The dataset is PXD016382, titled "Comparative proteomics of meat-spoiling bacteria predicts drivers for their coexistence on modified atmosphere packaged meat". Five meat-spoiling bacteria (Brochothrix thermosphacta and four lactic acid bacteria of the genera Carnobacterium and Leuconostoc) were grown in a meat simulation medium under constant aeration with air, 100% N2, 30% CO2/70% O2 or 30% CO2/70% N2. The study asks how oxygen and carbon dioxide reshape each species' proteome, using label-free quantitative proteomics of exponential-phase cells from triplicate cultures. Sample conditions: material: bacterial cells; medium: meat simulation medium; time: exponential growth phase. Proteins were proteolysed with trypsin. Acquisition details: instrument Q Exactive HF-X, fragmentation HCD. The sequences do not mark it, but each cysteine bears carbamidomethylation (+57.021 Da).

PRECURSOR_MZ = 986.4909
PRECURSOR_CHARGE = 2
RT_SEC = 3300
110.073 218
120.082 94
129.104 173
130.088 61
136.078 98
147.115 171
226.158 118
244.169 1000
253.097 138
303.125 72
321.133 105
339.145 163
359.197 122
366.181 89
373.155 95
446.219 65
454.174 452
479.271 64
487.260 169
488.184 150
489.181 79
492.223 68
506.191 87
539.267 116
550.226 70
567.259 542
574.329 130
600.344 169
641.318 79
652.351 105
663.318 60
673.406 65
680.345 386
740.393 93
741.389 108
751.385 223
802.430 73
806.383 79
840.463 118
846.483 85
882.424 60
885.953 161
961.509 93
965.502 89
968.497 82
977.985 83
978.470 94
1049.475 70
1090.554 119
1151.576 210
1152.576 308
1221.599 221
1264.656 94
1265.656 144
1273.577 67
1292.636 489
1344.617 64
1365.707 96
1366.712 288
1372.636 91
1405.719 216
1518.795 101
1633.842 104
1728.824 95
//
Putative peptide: NSHDLIAMEDFVIQDPK
P(correct): 99%
Molecular formula: C86H134N22O29S
Theoretical neutral mass: 1970.9408 Da
Mass error: +13.4 ppm
Matched intensity: 69%
Bond coverage: 15 of 16
Marked peaks: {"110.073": "H immonium", "120.082": "F immonium", "129.104": "y1-H2O", "130.088": "y1-NH3", "147.115": "y1", "226.158": "y2-H2O", "244.169": "y2", "253.097": "int(HD)", "321.133": "b3-H2O", "339.145": "b3", "359.197": "y3", "366.181": "int(HDL)", "454.174": "b4", "479.271": "int(HDLI)", "487.260": "y4", "539.267": "a5", "567.259": "b5", "600.344": "y5", "652.351": "a6", "663.318": "b6-NH3", "680.345": "b6", "751.385": "b7", "846.483": "y7", "882.424": "b8", "885.953": "y15 2+", "961.509": "y8", "977.985": "precursor-NH3 2+", "1090.554": "y9", "1221.599": "y10", "1273.577": "b11", "1292.636": "y11", "1372.636": "b12", "1405.719": "y12", "1518.795": "y13", "1633.842": "y14", "1728.824": "b15"}